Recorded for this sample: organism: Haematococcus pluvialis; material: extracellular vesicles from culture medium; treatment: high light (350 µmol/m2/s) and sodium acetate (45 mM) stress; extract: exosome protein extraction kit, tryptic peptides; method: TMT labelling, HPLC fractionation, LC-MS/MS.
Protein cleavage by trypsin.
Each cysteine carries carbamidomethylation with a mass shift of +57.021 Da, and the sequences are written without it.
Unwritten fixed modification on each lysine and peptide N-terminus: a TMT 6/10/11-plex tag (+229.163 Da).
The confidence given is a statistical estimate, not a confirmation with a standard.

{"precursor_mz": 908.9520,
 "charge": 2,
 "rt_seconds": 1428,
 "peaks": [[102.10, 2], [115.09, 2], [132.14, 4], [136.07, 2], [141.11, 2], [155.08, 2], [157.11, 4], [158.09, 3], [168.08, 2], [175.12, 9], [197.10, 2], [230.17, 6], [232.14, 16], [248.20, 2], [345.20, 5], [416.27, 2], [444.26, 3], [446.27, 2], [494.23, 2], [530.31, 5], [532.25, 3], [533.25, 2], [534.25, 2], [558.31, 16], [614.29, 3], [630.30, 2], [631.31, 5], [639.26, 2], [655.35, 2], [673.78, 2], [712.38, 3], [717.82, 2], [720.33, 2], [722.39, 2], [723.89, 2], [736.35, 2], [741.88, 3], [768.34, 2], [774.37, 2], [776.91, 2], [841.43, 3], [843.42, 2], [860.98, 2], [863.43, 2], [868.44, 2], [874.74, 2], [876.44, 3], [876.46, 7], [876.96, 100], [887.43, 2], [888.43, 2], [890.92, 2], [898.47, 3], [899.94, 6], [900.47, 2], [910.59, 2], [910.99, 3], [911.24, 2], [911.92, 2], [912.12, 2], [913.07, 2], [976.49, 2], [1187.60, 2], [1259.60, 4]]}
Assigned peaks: 157.11 [y1-18], 158.09 [y1-17], 175.12 [y1], 230.17 [tag ion], 232.14 [y2], 345.20 [b1], 416.27 [a2], 444.26 [b2], 530.31 [a3], 532.25 [y5], 558.31 [b3], 614.29 [y6-17], 630.30 [y12(2+)], 631.31 [y6], 655.35 [b4], 712.38 [b5], 841.43 [b6], 876.96 [prec-64(2+)], 899.94 [prec-18(2+)], 976.49 [y9], 1259.60 [y12]
Putative peptide: DVNPGEM[Oxidation]VVVGQDGR
P(correct): 0.99
Next best: none in contention
Mods: oxidation on M7; Formula: C72[13C]4H126N21[15N]O27S; Monoisotopic mass: 1815.8988 Da; Precursor error: -5.1 ppm; Explained intensity: 68%; Bonds covered: 10 of 14; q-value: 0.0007; Neutral mass: 1815.889 Da; Residues the ladder does not order: M7-V9, G11-D13